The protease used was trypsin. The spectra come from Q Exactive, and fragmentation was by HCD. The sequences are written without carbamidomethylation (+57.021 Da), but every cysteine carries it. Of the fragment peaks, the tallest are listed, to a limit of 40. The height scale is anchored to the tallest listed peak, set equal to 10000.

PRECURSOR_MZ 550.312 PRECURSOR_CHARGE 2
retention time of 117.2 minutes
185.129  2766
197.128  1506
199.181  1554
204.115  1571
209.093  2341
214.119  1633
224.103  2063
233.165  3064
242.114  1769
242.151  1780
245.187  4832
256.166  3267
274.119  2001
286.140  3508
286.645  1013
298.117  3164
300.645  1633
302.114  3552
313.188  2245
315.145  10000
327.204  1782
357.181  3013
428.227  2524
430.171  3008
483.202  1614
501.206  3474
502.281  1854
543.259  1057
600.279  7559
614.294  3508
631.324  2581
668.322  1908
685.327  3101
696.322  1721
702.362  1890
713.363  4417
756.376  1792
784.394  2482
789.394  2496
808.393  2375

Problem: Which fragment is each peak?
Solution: y2+ at 245.19, int IAA at 256.17, b3+ at 286.14, int QIA at 313.19, int WQI at 428.23, int DWQ at 430.17, int DWQI at 543.26, b5+ at 600.28, b6+ at 713.36, b7+ at 784.39

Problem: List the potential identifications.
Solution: VADWQIAAIL, confident, 99%

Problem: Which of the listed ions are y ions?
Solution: y2.

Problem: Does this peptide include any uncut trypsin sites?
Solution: Zero missed sites.

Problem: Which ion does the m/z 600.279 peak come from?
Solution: That's b5+ at m/z 600.279, in other words the first 5 residues (VADWQ), charge 1+.

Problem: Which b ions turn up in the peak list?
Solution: b3, b5, b6 and b7.